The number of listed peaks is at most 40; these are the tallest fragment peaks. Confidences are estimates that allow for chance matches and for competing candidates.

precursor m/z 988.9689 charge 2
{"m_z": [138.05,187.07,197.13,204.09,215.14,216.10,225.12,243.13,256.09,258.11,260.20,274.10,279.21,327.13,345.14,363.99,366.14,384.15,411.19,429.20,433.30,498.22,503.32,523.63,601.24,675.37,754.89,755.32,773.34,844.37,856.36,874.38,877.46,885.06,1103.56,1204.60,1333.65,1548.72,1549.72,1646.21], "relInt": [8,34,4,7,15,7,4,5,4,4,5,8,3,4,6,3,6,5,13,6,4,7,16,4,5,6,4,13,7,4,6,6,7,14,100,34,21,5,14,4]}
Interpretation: EIGESQETPETTGDTAALK
Conf.: firm
Precursor mass error: +0.5 ppm
Intensity explained: 79%
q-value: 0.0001
Taxon: Toxoplasma gondii
Measured neutral mass: 1975.923 Da
Order not fixed by the main ion series: E1-I2, G3-E4, S5-Q6, P9-E10, G13-D14, T15-A17, L18-K19
Annotation: y2 260.20, y5 503.32, y7 675.37, y9 877.46, y11 1103.56, y12 1204.60, y13 1333.65, y15 1548.72, b2 243.13, b4 429.20, b7 773.34, b8 874.38, b2-H2O 225.12, b4-H2O 411.19, b5-H2O 498.22, b7-H2O 755.32, b8-H2O 856.36, a2 215.14, int. GE 187.07, int. SQ 216.10, int. GES-H2O 256.09, int. QE 258.11, int. GES 274.10, int. ESQ-H2O 327.13, int. ESQ 345.14

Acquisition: Source species: Toxoplasma gondii GT1. The enzyme used for digestion was trypsin. MS/MS acquired on Q Exactive Plus.